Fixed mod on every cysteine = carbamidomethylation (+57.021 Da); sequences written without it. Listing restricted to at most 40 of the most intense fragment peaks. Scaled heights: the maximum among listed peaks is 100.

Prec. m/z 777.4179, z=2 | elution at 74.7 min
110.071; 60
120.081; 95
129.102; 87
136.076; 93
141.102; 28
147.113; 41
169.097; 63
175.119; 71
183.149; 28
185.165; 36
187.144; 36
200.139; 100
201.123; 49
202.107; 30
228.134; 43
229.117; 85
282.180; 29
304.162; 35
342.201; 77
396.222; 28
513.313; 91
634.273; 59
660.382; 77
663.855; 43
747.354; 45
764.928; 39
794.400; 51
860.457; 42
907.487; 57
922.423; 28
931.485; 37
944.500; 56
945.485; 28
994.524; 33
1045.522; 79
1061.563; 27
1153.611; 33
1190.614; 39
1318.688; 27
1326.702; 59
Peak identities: [(175.119, "y(1)"), (200.139, "a(2)"), (228.134, "b(2)"), (282.180, "internal-LPA"), (304.162, "y(2)"), (396.222, "b(4)"), (634.273, "y(5)"), (663.855, "y(12) 2+"), (747.354, "y(6)"), (860.457, "y(7)"), (931.485, "y(8)"), (1045.522, "y(9)"), (1326.702, "y(12)")]
Peptide call: NLPAINALISQDER (prob. 0.99)
Modifications: none
Molecular formula: C66H112N20O23
Calculated mass: 1552.8209 Da
Precursor error: +0.2 ppm
Intensity explained: 32%
Bonds covered: 9 of 13
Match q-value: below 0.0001

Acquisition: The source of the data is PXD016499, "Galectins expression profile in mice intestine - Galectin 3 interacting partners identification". Sample organism: Mus musculus. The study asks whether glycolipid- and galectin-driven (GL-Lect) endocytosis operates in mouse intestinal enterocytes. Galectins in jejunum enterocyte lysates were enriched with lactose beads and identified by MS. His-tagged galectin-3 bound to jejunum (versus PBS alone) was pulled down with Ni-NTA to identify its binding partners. Conditions of this sample: strain: C57BL/6; material: jejunum enterocytes. The protein sample was treated with trypsin for digestion. Note that fragmentation was by HCD.